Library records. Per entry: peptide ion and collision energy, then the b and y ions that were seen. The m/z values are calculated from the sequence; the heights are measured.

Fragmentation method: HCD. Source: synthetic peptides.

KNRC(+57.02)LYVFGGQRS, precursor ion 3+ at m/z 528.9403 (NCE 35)
106.050   5% [y1]
262.151   2% [y2]
280.142   3% [b4(2+)]
326.164   11% [y6(2+)]
336.684   14% [b5(2+)]
399.246   1% [b3]
418.216   47% [b6(2+)]
447.231   18% [y4]
467.750   22% [b7(2+)]
504.252   100% [y5]
541.284   3% [b8(2+)]
559.277   3% [b4]
651.321   100% [y6]
671.838   3% [y11(2+)]
672.361   9% [b5]
728.859   12% [y12(2+)]
750.389   27% [y7]
835.424   12% [b6]
913.453   5% [y8]
934.493   6% [b7]

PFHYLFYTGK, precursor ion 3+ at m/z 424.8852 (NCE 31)
147.113   23% [y1]
191.597   4% [b3(2+)]
204.134   62% [y2]
234.626   3% [y4(2+)]
245.128   2% [b2]
273.129   15% [b4(2+)]
305.182   94% [y3]
308.160   3% [y5(2+)]
329.671   6% [b5(2+)]
382.187   100% [b3]
403.205   2% [b6(2+)]
468.245   58% [y4]
514.764   8% [y8(2+)]
545.251   47% [b4]
588.298   4% [y9(2+)]
615.314   53% [y5]
658.335   22% [b5]
728.398   11% [y6]
805.403   11% [b6]
891.461   9% [y7]
968.466   1% [b7]

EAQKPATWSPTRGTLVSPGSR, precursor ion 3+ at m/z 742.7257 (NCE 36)
175.119   11% [y1]
201.087   3% [b2]
252.132   2% [y5(2+)]
329.146   6% [b3]
416.225   6% [y4]
457.241   3% [b4]
503.257   5% [y5]
602.326   3% [y6]
614.344   4% [y12(2+)]
657.860   6% [y13(2+)]
715.410   2% [y7]
750.900   6% [y14(2+)]
801.423   5% [y15(2+)]
836.942   9% [y16(2+)]
873.479   4% [y9]
885.468   100% [y17(2+)]
949.516   11% [y18(2+)]
1013.545   2% [y19(2+)]

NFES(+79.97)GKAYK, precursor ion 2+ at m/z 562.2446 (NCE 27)
147.113   34% [y1]
262.119   64% [b2]
310.176   26% [y2]
381.213   28% [y3]
391.161   20% [b3]
505.223   100% [y8(2+)]
566.330   21% [y5]
733.328   42% [y6]
743.276   6% [b6]
814.313   10% [b7]
862.371   59% [y7]
977.376   21% [b8]
1009.439   6% [y8]

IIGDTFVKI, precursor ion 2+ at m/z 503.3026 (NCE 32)
132.102   3% [y1]
227.175   22% [b2]
260.197   51% [y2]
284.197   2% [b3]
359.265   15% [y3]
506.334   5% [y4]
607.381   14% [y5]
647.340   1% [b6]
722.408   4% [y6]
779.430   100% [y7]
874.503   2% [b8]
892.514   35% [y8]

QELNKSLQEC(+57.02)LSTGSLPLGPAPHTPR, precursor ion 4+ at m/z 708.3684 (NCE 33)
175.119   12% [y1]
255.643   4% [y4(2+)]
258.108   21% [b2]
272.172   23% [y2]
304.169   24% [y5(2+)]
348.198   2% [y10(3+)]
371.193   8% [b3]
373.219   16% [y3]
388.214   14% [y7(2+)]
416.725   34% [y8(2+)]
473.267   9% [y9(2+)]
485.235   6% [b4]
510.278   6% [y4]
521.793   72% [y10(2+)]
535.777   5% [b9(2+)]
578.335   7% [y11(2+)]
607.331   60% [y5]
613.330   4% [b5]
615.793   4% [b10(2+)]
650.362   6% [y13(2+)]
672.335   2% [b11(2+)]
673.342   1% [y19(3+)]
678.368   11% [y6]
700.362   6% [b6]
700.886   4% [y14(2+)]
744.402   6% [y15(2+)]
775.421   61% [y7]
794.885   2% [b14(2+)]
813.446   6% [b7]
832.442   90% [y8]
838.401   2% [b15(2+)]
945.526   29% [y9]
1009.510   2% [y19(2+)]
1028.523   2% [b19(2+)]
1042.579   100% [y10]
1070.548   3% [b9]
1155.663   4% [y11]
1173.615   1% [y22(2+)]
1230.578   1% [b10]
1242.695   2% [y12]
1299.717   4% [y13]
1400.765   2% [y14]
1487.797   2% [y15]

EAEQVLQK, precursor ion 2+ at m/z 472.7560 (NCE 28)
147.113   67% [y1]
201.087   21% [b2]
275.171   50% [y2]
308.195   5% [y5(2+)]
330.130   2% [b3]
372.716   6% [y6(2+)]
388.255   100% [y3]
408.235   4% [y7(2+)]
458.188   3% [b4]
487.324   76% [y4]
557.257   4% [b5]
615.382   41% [y5]
670.341   2% [b6]
744.425   38% [y6]
815.462   7% [y7]

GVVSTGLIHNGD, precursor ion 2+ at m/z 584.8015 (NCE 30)
134.045   25% [y1]
157.097   51% [b2]
191.066   6% [y2]
256.166   40% [b3]
305.109   5% [y3]
343.198   12% [b4]
413.706   8% [y8(2+)]
442.168   74% [y4]
506.757   3% [y10(2+)]
555.252   26% [y5]
668.336   13% [y6]
725.358   60% [y7]
826.405   50% [y8]
913.437   100% [y9]
1012.506   30% [y10]

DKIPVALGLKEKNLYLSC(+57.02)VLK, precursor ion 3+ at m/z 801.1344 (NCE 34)
147.113   28% [y1]
244.129   100% [b2]
260.197   27% [y2]
357.213   88% [b3]
359.265   7% [y3]
519.296   13% [y4]
606.328   21% [y5]
719.412   15% [y6]
737.456   3% [b7]
747.921   4% [y12(2+)]
832.974   11% [y14(2+)]
882.475   13% [y7]
889.516   12% [y15(2+)]
925.034   19% [y16(2+)]
974.569   8% [y17(2+)]
995.559   6% [y8]
1023.095   96% [y18(2+)]
1079.637   8% [y19(2+)]
1109.602   12% [y9]
1237.697   5% [y10]
1366.740   9% [y11]

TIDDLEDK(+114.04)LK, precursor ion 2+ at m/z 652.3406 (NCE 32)
147.113   6% [y1]
215.139   33% [b2]
260.197   5% [y2]
330.166   9% [b3]
445.193   11% [b4]
502.335   17% [y3]
545.275   2% [y8(2+)]
558.277   1% [b5]
601.817   1% [y9(2+)]
617.362   23% [y4]
746.404   30% [y5]
859.488   21% [y6]
974.515   21% [y7]
1089.542   100% [y8]
1202.626   1% [y9]

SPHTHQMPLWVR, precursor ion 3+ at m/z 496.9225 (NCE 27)
175.119   9% [y1]
185.092   8% [b2]
280.632   1% [b5(2+)]
322.151   2% [b3]
335.705   40% [y5(2+)]
344.662   54% [b6(2+)]
401.226   4% [y6(2+)]
410.182   19% [b7(2+)]
423.199   2% [b4]
458.708   2% [b8(2+)]
460.267   15% [y3]
465.255   2% [y7(2+)]
533.784   2% [y8(2+)]
560.258   8% [b5]
573.351   10% [y4]
584.308   5% [y9(2+)]
652.838   17% [y10(2+)]
670.404   100% [y5]
688.316   13% [b6]
801.444   10% [y6]
819.357   8% [b7]
929.503   3% [y7]